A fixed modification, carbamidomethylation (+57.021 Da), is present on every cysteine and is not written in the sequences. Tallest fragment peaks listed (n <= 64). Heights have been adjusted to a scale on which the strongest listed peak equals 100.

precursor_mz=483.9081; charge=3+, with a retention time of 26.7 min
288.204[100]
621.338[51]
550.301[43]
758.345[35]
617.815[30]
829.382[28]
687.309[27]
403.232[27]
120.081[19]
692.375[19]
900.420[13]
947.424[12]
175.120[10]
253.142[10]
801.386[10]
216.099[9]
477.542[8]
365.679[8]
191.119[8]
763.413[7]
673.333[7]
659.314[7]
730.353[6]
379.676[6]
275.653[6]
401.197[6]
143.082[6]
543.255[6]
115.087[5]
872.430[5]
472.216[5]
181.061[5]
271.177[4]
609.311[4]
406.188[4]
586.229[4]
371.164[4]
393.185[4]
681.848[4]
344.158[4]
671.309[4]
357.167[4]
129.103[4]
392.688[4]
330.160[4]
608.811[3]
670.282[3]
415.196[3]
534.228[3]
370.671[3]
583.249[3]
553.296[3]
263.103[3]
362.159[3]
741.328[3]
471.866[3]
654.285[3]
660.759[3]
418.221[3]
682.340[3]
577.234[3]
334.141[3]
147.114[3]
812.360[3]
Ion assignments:
  175.12 y1
  288.20 y2
  403.23 y3
  550.30 y4
  275.65 y4²⁺
  621.34 y5
  692.38 y6
  763.41 y7
  553.30 y10²⁺
  617.82 y11²⁺
  681.85 y12²⁺
  216.10 b2
  687.31 b6
  344.16 b6²⁺
  758.35 b7
  379.68 b7²⁺
  829.38 b8
  415.20 b8²⁺
  900.42 b9
  271.18 y2-NH3
  608.81 y11-H2O²⁺
  673.33 y12-NH3²⁺
  670.28 b6-NH3
  370.67 b7-H2O²⁺
  371.16 b7-NH3²⁺
  812.36 b8-NH3
  406.19 b8-H2O²⁺
  659.31 a6
  730.35 a7
  801.39 a8
  872.43 a9
  115.09 int AA-CO
  143.08 int AA
  263.10 int FD
  334.14 int AFD
  472.22 int ERGE
  120.08 immonium F
  609.31 y11-H2O²⁺ M+1
Top candidate: SQERGEAAAFDLR (confidence 99%)
PTMs: none; Share of listed intensity explained: 82%; Backbone bonds with an ion: 10 of 12; Protein: Dehydrogenase/reductase SDR family member 13 (DHRS13, Q6UX07); Organism: Homo sapiens; Order taken from the database: R4-E6

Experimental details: In terms of species, the sample is from Homo sapiens. Peptides were produced with trypsin as the protease. Ions fragmented via HCD.